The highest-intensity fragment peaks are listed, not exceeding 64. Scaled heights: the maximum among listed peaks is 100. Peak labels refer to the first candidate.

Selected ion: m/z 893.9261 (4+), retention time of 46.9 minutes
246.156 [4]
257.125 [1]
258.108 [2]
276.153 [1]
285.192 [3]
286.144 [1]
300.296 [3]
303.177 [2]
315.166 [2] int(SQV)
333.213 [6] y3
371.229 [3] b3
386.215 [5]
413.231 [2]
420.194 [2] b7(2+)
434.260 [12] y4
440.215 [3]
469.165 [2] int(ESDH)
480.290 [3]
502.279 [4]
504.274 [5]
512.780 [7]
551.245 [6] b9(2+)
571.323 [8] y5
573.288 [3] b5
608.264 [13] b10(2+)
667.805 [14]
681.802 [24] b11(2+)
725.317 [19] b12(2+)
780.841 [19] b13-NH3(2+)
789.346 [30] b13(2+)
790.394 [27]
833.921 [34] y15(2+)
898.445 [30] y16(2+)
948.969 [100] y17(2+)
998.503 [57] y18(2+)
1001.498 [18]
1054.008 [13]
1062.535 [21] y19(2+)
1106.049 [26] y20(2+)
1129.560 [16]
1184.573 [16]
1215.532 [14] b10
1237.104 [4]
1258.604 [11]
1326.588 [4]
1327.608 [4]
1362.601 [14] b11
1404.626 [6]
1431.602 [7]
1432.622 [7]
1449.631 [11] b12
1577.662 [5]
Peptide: LKESDHEFDNFSQVTESPTGREEEPLHTVSK
Reliability: 99%
Mods: none; Formula: C153H234N42O57; Monoisotopic mass: 3571.6703 Da; Matched intensity: 70%; Taxon: Mus musculus

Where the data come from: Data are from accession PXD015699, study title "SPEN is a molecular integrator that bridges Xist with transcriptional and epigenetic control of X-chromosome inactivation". The biological source of the sample is Mus musculus. Experimental condition: material: nuclear extract; extract: GFP-trap immunoprecipitate. The digestion used trypsin. The instrument in this experiment was Q Exactive HF-X; ions were fragmented by HCD.